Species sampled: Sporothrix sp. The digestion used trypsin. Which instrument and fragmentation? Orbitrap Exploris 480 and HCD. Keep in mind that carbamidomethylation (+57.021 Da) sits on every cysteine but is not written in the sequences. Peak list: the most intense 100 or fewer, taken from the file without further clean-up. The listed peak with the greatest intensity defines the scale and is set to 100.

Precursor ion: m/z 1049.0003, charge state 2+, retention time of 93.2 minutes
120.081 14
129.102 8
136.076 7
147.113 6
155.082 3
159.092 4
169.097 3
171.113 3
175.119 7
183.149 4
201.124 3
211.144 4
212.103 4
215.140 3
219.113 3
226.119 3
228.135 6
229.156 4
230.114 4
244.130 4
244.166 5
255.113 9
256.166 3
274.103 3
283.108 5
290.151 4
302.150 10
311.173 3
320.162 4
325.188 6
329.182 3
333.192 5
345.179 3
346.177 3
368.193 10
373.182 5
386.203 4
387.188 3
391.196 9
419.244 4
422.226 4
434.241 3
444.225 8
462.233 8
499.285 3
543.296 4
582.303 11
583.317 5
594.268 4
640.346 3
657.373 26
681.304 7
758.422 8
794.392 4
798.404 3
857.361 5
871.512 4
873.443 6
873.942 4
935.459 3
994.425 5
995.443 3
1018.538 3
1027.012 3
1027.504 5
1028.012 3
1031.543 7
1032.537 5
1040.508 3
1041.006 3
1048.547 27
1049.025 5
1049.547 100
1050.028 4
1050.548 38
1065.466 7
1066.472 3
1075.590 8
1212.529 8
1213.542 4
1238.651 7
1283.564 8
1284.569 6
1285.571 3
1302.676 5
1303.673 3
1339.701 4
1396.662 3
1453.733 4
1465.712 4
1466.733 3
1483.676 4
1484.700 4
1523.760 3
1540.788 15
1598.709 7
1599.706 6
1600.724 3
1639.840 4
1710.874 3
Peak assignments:
175.119 y1 +R
419.244 y3 +PF
582.303 y4 +Y
857.361 y6 +CD
994.425 y7 +H
1065.466 y8 +A
1212.529 y9 +F
1283.564 y10 +A
1396.662 y11 +L
1483.676 y12 +S
1598.709 y13 +D
228.135 b2 +[Carbamyl]-AL
329.182 b3 +T
386.203 b4 +G
499.285 b5 +I
311.173 b3-H2O
368.193 b4-H2O
290.151 internal-AFA
387.188 internal-TGID
120.081 imm F
136.076 imm Y
1066.472 y8 isotope
1213.542 y9 isotope
1284.569 y10 isotope
1285.571 y10 2nd isotope
1599.706 y13 isotope
Peptide matches:
* [Carbamyl]-ALTGIDSLAFAHCDYPFR: strong
Monoisotopic mass: 2095.9786 Da
Source protein: L-type lectin-like domain-containing protein (SEUCBS140593_002641, A0ABP0B8Z7)
Location: 161-178
Observed mass: 2095.986 Da
Order taken from the database: A1-L2, C13-D14, P16-F17